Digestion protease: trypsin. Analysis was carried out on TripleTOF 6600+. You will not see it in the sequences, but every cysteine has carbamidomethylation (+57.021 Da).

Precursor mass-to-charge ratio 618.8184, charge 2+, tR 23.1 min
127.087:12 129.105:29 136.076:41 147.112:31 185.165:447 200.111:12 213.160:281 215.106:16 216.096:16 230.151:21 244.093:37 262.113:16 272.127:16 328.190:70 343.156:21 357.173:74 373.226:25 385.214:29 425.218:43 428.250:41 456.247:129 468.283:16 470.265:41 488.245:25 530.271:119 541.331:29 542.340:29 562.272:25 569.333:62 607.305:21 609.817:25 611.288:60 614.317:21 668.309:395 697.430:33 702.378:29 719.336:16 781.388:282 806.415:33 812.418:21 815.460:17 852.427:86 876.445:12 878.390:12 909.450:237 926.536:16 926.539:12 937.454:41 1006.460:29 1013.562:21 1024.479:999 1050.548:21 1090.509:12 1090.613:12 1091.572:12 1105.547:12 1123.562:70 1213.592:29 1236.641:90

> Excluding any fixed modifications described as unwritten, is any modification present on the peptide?
Modifications to report: none.

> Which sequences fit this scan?
LVDGALGGEFMK
Assignment confidence: confident, 99%
Next best: n/a

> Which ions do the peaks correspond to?
y1: 147.112
a2: 185.165
b2: 213.160
int. DGA: 244.093
b3: 328.190
b4: 385.214
y3: 425.218
a5: 428.250
b5: 456.247
y11^2: 562.272
b6: 569.333
parent-H2O^2: 609.817
y5: 611.288
y6: 668.309
y7: 781.388
b9: 812.418
y8: 852.427
y9: 909.450
y10-H2O: 1006.460
y10: 1024.479
b11: 1090.509
y11-H2O: 1105.547
y11: 1123.562